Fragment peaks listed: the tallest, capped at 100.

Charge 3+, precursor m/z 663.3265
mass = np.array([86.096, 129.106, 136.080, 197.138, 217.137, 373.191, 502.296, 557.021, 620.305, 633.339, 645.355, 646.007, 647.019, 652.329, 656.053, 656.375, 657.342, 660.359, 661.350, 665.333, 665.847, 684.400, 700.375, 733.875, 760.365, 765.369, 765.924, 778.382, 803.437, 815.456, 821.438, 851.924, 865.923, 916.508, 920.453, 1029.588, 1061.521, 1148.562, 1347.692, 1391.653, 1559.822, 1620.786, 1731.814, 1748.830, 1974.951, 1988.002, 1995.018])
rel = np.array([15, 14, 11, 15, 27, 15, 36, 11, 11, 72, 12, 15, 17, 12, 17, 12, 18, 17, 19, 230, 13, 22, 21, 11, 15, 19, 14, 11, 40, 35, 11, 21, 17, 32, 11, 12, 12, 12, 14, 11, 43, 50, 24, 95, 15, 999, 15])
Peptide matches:
1. GMMLAHKASEEGIMVVER [very likely]
PTMs: none | Chemical formula: C83H142N24O26S3 | Theoretical neutral mass: 1986.9689 Da | Precursor mass error: -5.7 ppm | Explained intensity: 21% | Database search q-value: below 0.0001 | Precursor neutral mass: 1986.958 Da | Order not shown by the fragments: G1-H6, K7-A8, G12-I13, V15-R18
Fragment matches: 665.33: y12-H2O²⁺, 633.34: y5, 803.44: y7, 502.30: y4, 86.10: imm(L/I), 1347.69: y12, 665.85: y12-NH3²⁺, 1148.56: y10, 1061.52: y9, 733.88: y13-H2O²⁺

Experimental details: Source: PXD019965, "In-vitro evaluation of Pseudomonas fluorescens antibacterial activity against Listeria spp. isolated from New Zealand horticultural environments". The material is from Pseudomonas fluorescens. Recorded for this sample: material: cells; medium: BHI broth; time: 24 h growth; extract: whole-cell lysate, tryptic digest. The sample was digested using trypsin. Spectra were acquired on TripleTOF 6600.